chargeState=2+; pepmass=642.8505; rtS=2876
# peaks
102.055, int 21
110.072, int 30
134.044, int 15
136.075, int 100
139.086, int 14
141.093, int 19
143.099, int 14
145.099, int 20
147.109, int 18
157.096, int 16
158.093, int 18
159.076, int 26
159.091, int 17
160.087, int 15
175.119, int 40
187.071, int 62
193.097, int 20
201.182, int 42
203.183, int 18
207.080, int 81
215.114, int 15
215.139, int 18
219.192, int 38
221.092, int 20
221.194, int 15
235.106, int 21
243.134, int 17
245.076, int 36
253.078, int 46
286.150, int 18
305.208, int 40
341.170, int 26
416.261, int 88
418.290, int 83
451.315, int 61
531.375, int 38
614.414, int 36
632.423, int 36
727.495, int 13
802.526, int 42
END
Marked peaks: immonium E (102.055); y_1 (134.044); immonium Y (136.075); y_2-H2O (245.076); tag ion (305.208); b_1 (418.290); b_2 (531.375); b_3-H2O (614.414); b_3 (632.423); b_4-H2O (727.495); b_5 (802.526)
Best match: [+304.2054]-IITIGYGED, probability 0.99
Molecular formula: C51[13C]7H93N12[15N]O19
Error: -4.0 ppm
Intensity explained: 35%
Residues whose order the peaks leave open: I4-G5, Y6-E8

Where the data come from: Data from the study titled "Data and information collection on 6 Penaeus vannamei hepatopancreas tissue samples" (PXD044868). Organism: Penaeus vannamei. Sample conditions: material: hepatopancreas; treatment: white spot syndrome virus infection; time: 12 h post infection. The proteins had been digested by trypsin. Spectra from Q Exactive HF.